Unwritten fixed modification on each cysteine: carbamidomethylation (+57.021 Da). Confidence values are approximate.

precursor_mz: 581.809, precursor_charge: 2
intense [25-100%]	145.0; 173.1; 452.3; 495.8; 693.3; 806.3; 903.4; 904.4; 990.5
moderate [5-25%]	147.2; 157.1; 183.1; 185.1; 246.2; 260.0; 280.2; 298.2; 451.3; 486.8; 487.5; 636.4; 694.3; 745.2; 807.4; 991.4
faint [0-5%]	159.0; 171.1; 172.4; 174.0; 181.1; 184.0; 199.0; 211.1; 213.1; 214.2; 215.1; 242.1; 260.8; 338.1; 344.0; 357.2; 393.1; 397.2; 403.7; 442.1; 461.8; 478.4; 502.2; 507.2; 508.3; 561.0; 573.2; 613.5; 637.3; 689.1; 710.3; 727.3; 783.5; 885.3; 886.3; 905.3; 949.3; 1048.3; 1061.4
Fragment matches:
147.2 → y1
246.2 → y2
393.1 → y3
507.2 → y4
636.4 → y5
693.3 → y6
806.3 → y7
903.4 → y8
990.5 → y9
495.8 → y9^2+
1061.4 → y10
173.1 → b2
260.0 → b3
357.2 → b4
486.8 → y9-H2O^2+
242.1 → b3-H2O
145.0 → a2
452.3 → y8^2+ or b5-H2O
637.3 → y5 isotope
694.3 → y6 isotope
807.4 → y7 isotope
904.4 → y8 isotope
991.4 → y9 isotope
Suggested sequence: TASPLGENFVK, 99%
Formula: C52H83N13O17
Calculated mass: 1161.6030 Da
Share of listed intensity explained: 73%
Bonds covered: 10 of 10
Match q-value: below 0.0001
Species: Filifactor alocis
Measured neutral mass: 1161.603 Da

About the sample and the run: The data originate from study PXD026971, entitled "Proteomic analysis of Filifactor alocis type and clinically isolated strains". The sample derives from Filifactor alocis. The study compares the whole proteomes of a Filifactor alocis reference strain and nine clinical oral isolates by label-free quantification, in triplicate cultures per strain. Strains carrying the RTX toxin gene ftxA are compared with strains lacking it. Sample details: material: cells; medium: fastidious anaerobe agar; time: 3 days; extract: tryptic digest (PreOmics iST). Peptides were produced with trypsin as the protease. Fragmentation was carried out by HCD, with Orbitrap Fusion as the instrument. Low-resolution MS/MS; allow 0.5 m/z on fragment masses.